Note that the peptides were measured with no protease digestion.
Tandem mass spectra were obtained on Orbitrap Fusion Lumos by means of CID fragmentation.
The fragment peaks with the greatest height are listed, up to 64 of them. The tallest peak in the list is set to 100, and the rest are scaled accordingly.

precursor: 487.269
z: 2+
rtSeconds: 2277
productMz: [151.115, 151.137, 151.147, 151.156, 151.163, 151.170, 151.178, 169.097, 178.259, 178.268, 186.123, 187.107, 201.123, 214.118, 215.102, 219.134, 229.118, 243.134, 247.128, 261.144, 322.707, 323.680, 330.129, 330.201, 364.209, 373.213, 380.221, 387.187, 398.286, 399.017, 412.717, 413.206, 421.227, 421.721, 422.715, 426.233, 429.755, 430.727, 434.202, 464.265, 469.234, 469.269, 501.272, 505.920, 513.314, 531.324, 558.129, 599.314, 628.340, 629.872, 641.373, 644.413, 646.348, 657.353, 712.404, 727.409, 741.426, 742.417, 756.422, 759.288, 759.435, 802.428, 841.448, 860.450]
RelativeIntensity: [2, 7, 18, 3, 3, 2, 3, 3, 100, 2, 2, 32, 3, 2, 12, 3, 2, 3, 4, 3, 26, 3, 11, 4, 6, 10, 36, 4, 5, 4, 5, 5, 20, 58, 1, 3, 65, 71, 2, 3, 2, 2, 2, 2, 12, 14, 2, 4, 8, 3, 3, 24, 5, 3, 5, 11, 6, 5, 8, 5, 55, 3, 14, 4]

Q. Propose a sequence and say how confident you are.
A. DVDIRKDL
Confidence in the match: 99%

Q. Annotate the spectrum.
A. a2 187.107; b2 215.102; y2-18 229.118; y2 247.128; y5^2+ 322.707; b3 330.129; b6^2+ 364.209; y6^2+ 380.221; int(IRK) 398.286; b7-18^2+ 412.717; b7-17^2+ 413.206; b7^2+ 421.721; y7^2+ 429.755; y4-18 513.314; y4 531.324; b5 599.314; y5 644.413; b6 727.409; y6-18 741.426; y6 759.435